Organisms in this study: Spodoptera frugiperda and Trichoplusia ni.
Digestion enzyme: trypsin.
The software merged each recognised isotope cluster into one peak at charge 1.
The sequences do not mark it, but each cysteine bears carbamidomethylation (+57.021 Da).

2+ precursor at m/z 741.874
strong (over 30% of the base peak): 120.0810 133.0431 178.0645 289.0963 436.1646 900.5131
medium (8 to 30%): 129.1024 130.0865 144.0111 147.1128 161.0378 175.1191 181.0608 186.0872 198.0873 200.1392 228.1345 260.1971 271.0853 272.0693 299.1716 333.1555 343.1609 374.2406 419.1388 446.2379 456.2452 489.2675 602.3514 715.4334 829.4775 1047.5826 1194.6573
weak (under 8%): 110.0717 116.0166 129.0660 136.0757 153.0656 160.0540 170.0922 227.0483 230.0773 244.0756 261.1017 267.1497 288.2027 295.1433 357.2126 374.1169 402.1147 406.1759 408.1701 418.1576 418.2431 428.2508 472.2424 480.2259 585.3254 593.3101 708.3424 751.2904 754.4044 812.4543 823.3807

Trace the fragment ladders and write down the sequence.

Precursor: m/z 741.874; charge: 2+; neutral mass: 1481.733 Da.

We read the y series from the C-terminus, starting from water plus a proton (19.018):
y1 147.1128: +128.0950 = K
y2 260.1971: +113.0843 = L/I
y3 374.2406: +114.0435 = N
y4 489.2675: +115.0269 = D
y5 602.3514: +113.0839 = L/I
y6 715.4334: +113.0820 = L/I
y7 829.4775: +114.0441 = N
y8 900.5131: +71.0356 = A
y9 1047.5826: +147.0695 = F
y10 1194.6573: +147.0747 = F
The last y ion falls 288.08 short of MH+, which corresponds to possibly C(+57.02) + Q (order not shown)

b ladder (N-terminus first), start = proton (1.007):
b2 289.0963: +288.0890 = possibly C(+57.02) + Q (order not shown)
b3 436.1646: +147.0683 = F

What the steps support is [288.0890]FFANLLDNLK; they leave the rest open. L is written for L/I.

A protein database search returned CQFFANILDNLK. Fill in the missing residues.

288.0890 = C(cam)Q (calculated 288.089)
Whole peptide: calculated 1481.734 Da, measured 1481.733.

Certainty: 0.99
Annotation: 120.0810 imm F; 129.1024 y1-H2O; 130.0865 y1-NH3; 133.0431 a1; 147.1128 y1; 186.0872 internal AN; 200.1392 internal NI-CO; 228.1345 internal NI; 230.0773 internal DN; 260.1971 y2; 261.1017 a2; 267.1497 internal FF-CO; 271.0853 b2-H2O; 272.0693 b2-NH3; 289.0963 b2; 295.1433 internal FF; 299.1716 internal ANI; 333.1555 internal FAN; 343.1609 internal LDN; 357.2126 y3-NH3; 374.2406 y3; 408.1701 a3; 418.1576 b3-H2O; 419.1388 b3-NH3; 436.1646 b3; 446.2379 internal FANI; 456.2452 internal NILD; 472.2424 y4-NH3; 480.2259 internal FFAN; 489.2675 y4; 585.3254 y5-NH3; 602.3514 y5; 715.4334 y6; 751.2904 b6-NH3; 812.4543 y7-NH3; 829.4775 y7; 900.5131 y8; 1047.5826 y9; 1194.6573 y10